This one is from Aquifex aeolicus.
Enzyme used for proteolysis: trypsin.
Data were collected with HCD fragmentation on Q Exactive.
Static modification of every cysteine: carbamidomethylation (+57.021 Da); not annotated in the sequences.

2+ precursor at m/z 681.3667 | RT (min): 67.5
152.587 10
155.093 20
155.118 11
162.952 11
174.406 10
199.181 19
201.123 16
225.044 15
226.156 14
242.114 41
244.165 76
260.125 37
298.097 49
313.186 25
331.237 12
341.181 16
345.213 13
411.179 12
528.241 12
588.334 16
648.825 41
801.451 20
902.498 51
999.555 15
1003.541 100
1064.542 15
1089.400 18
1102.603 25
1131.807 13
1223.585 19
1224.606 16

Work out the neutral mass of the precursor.
1360.719 Da, i.e. (m/z − 1.00728) × 2.

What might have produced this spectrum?
TGTVTTNVEQAIK
Match confidence: very high, 99%
Other candidates: none in contention

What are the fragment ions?
int. TV 201.123, b3-H2O 242.114, b3 260.125, int. QAI 313.186, y3 331.237, b4-H2O 341.181, y5 588.334, y7 801.451, y8 902.498, y9 1003.541, y10 1102.603

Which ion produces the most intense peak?
The ion y9 gives the peak at m/z 1003.541; it corresponds to the last 9 residues (TTNVEQAIK), charge 1+.

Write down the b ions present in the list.
b3.